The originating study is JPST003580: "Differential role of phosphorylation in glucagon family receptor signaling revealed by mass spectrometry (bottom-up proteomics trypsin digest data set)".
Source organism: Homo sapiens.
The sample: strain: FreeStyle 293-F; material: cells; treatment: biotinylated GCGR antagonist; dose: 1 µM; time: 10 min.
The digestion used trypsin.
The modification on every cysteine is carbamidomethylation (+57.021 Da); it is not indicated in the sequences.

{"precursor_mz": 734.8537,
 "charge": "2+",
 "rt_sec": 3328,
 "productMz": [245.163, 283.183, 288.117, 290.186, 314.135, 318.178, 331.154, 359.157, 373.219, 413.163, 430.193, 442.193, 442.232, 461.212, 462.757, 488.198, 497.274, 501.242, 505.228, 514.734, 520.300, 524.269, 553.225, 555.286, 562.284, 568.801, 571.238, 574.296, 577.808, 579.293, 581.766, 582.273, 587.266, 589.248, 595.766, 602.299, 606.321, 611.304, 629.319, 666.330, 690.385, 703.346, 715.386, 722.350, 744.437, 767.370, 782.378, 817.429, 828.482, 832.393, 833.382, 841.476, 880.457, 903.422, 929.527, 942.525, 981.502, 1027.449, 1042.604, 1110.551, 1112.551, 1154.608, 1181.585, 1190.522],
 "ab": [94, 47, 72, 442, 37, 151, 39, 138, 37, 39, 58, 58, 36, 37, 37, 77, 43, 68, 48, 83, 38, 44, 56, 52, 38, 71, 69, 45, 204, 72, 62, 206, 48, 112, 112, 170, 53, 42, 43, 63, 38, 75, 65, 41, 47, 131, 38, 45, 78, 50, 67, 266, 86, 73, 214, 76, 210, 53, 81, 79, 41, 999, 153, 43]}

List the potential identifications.
TGEAETITSHYLF
Match confidence: secure, 99%

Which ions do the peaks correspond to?
288.117 is b3, 359.157 is b4, 442.232 is y3, 488.198 is b5, 501.242 is int SHYL, 505.228 is b10-H2O++, 571.238 is b6-H2O, 579.293 is y4, 589.248 is b6, 595.766 is b11++, 666.330 is y5, 767.370 is y6, 880.457 is y7, 981.502 is y8, 1027.449 is b10, 1110.551 is y9, 1181.585 is y10, 1190.522 is b11

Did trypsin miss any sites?
No missed sites.